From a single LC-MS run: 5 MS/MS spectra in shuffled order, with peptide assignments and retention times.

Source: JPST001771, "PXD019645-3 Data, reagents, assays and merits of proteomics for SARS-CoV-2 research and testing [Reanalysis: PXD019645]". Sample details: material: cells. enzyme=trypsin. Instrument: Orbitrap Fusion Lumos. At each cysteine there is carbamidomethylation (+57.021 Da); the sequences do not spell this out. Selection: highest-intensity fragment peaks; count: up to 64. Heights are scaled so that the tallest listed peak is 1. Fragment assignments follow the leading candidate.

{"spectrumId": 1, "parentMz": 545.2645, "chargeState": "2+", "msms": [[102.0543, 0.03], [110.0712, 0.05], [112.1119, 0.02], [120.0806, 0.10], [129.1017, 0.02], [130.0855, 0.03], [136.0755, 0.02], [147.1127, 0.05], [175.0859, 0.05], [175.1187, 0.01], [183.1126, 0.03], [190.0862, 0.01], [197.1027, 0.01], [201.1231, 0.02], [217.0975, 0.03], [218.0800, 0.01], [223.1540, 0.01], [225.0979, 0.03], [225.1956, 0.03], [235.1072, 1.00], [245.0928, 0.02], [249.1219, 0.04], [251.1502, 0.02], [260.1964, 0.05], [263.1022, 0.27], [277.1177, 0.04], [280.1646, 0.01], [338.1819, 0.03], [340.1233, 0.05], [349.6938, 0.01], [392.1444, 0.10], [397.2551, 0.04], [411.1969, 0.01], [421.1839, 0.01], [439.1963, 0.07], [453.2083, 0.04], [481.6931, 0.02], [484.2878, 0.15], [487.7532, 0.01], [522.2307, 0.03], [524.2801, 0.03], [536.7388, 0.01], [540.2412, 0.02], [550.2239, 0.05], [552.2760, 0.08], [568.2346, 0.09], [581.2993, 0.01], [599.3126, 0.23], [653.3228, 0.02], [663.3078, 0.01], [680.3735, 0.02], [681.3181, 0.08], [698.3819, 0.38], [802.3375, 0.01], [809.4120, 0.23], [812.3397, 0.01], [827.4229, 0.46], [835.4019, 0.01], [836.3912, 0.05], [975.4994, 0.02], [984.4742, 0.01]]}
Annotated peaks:
y1 147.1127
y2 260.1964
y3 397.2551
y4 484.2878
y5 599.3126
y6 698.3819
y6 2+ 349.6938
y7 827.4229
y8 2+ 487.7532
b2 263.1022
b3 392.1444
y1-H2O 129.1017
y1-NH3 130.0855
y5-H2O 581.2993
y6-H2O 680.3735
y7-H2O 809.4120
b2-H2O 245.0928
a2 235.1072
SH-CO internal 197.1027
HI-CO internal 223.1540
SH internal 225.0979
FE-CO internal 249.1219
HI internal 251.1502
FE internal 277.1177
SHI internal 338.1819
DSH internal 340.1233
VDSH internal 439.1963
DSHI internal 453.2083
immonium E 102.0543
immonium H 110.0712
immonium F 120.0806
Interpretation: DFEVDSHIK (99%)
RT: 6.9 min

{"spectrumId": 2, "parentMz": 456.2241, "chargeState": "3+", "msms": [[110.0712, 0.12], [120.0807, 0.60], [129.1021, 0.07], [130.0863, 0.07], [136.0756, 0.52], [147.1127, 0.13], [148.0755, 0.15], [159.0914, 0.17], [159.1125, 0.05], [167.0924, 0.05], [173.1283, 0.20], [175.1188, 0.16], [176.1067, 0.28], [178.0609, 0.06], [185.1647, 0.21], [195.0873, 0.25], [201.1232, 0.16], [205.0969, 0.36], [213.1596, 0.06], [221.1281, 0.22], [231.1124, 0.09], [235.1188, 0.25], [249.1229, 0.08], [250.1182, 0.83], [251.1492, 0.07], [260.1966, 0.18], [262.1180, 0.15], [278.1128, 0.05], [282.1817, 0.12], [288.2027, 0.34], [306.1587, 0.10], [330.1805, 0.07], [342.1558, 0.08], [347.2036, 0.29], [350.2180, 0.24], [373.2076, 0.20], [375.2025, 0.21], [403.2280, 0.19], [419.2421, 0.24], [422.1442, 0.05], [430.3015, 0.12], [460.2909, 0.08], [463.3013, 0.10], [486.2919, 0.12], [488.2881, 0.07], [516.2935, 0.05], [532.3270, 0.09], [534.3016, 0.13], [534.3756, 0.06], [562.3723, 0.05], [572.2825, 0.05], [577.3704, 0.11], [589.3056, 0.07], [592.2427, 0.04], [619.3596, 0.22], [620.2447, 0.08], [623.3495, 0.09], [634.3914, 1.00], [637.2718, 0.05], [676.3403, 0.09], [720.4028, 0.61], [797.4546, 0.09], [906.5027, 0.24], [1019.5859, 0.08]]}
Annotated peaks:
y1 175.1188
y2 306.1587
y3 419.2421
y4 532.3270
y5 619.3596
b2 195.0873
b3 342.1558
b5 620.2447
a2 167.0924
immonium H 110.0712
immonium F 120.0807
immonium Y 136.0756
Interpretation: GHFDYQSLLMR (99%)
RT: 10.7 min

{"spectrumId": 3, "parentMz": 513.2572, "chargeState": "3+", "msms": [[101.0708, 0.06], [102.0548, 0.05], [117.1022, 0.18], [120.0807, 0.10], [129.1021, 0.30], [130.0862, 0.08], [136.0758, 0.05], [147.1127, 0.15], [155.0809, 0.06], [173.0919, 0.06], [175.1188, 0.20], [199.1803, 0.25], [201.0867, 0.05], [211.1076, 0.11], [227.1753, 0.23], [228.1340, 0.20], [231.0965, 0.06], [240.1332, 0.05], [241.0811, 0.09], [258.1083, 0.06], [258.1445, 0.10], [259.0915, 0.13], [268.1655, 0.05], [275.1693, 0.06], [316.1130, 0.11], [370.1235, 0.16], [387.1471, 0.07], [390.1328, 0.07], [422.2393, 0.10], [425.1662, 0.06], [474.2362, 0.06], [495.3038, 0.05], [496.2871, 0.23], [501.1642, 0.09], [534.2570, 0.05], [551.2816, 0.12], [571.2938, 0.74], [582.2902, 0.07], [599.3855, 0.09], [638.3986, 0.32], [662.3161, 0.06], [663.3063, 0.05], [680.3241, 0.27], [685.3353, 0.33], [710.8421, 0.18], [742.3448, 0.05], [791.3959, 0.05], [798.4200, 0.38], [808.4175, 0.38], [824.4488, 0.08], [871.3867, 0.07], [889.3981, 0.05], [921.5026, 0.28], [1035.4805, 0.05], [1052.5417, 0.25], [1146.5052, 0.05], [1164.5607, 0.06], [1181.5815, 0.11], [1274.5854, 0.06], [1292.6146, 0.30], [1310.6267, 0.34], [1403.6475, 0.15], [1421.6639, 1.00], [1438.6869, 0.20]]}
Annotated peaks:
y1 147.1127
y2 275.1693
y3 422.2393
y4 551.2816
y5 680.3241
y6 808.4175
y7 921.5026
y8 1052.5417
y9 1181.5815
y10 1310.6267
y11 1438.6869
b2 228.1340
y1-H2O 129.1021
y1-NH3 130.0862
y2-NH3 258.1445
y4-NH3 534.2570
y5-H2O 662.3161
y6-NH3 791.3959
y9-NH3 1164.5607
y9-H2O 2+ 582.2902
y10-H2O 1292.6146
y11-NH3 1421.6639
y11-H2O 2+ 710.8421
b2-NH3 211.1076
EE-CO internal 231.0965
EE-H2O internal 241.0811
QE internal 258.1083
EE internal 259.0915
EEM internal 390.1328
immonium Q 101.0708
immonium E 102.0548
immonium F 120.0807
Interpretation: VQEEMLKEEFQK (99%)
RT: 7.2 min

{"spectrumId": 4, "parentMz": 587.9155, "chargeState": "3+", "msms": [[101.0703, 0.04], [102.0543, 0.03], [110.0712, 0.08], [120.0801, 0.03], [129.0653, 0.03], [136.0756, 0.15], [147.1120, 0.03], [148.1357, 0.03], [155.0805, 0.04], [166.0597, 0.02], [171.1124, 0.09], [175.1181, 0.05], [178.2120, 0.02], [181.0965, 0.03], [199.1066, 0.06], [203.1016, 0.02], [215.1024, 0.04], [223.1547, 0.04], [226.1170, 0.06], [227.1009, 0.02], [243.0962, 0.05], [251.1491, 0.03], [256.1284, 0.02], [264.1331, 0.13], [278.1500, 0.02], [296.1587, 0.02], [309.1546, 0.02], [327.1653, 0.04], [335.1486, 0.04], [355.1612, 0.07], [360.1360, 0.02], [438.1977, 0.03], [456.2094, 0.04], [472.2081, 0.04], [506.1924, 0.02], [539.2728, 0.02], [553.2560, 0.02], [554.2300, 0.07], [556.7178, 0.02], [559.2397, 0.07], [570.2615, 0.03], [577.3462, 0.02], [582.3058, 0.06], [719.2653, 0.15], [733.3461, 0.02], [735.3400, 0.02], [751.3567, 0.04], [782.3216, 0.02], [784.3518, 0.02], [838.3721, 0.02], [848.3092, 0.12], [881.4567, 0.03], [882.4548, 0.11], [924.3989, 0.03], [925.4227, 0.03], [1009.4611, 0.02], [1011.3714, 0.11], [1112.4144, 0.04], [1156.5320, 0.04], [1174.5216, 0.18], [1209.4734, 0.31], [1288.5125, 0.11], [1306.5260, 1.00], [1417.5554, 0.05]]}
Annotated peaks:
y1 175.1181
y2 335.1486
y3 472.2081
y4 559.2397
y5 719.2653
y5 2+ 360.1360
y6 848.3092
y7 1011.3714
y7 2+ 506.1924
y8 1112.4144
y8 2+ 556.7178
y9 1209.4734
y10 1306.5260
y13 2+ 782.3216
y14 3+ 554.2300
b2 199.1066
b3 256.1284
b4 327.1653
b5 456.2094
b6 553.2560
b8 751.3567
y10-H2O 1288.5125
y11-H2O 1417.5554
b2-H2O 181.0965
b4-H2O 309.1546
b5-H2O 438.1977
b8-H2O 733.3461
a2 171.1124
GA-CO internal 101.0703
GA internal 129.0653
PG internal 155.0805
PGA internal 226.1170
EP internal 227.1009
PPT-H2O internal 278.1500
PPT internal 296.1587
PGAE internal 355.1612
immonium E 102.0543
immonium H 110.0712
immonium Y 136.0756
Interpretation: TPGAEPPTYECSHCR (99%)
RT: 4.3 min

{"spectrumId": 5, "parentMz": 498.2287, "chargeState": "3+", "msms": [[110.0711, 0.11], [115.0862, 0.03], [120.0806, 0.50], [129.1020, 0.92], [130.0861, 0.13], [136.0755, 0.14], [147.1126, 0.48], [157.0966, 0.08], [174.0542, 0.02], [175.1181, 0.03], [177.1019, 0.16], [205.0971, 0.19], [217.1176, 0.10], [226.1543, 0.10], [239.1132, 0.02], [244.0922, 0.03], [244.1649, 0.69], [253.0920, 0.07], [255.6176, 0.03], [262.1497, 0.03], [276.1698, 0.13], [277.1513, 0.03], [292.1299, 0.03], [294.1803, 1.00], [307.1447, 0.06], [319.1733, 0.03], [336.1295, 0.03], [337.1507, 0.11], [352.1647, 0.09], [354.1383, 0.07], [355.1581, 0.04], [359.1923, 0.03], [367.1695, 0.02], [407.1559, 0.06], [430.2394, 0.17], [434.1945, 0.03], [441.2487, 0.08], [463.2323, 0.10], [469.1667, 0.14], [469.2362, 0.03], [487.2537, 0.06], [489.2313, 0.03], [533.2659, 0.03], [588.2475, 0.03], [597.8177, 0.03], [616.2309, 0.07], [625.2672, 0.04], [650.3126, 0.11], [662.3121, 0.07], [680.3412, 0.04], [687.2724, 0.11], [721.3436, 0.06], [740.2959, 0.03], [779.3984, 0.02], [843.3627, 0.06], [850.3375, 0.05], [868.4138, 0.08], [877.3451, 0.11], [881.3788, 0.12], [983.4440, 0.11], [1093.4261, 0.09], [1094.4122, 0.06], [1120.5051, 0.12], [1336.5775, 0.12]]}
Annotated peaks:
y1 147.1126
y2 244.1649
y3 359.1923
y4 487.2537
y5 650.3126
y6 721.3436
y7 868.4138
y8 983.4440
y9 1120.5051
y11 1336.5775
b2 157.0966
b5 2+ 255.6176
b8 843.3627
y1-NH3 130.0861
y2-H2O 226.1543
y4-H2O 469.2362
b4-H2O 355.1581
a2 129.1020
QD internal 244.0922
HD internal 253.0920
YQ internal 292.1299
SEH-H2O internal 336.1295
SEH internal 354.1383
YQD internal 407.1559
SEHD internal 469.1667
immonium H 110.0711
immonium F 120.0806
immonium Y 136.0755
Interpretation: GVSEHDFAYQDPK (99%)
RT: 5.8 min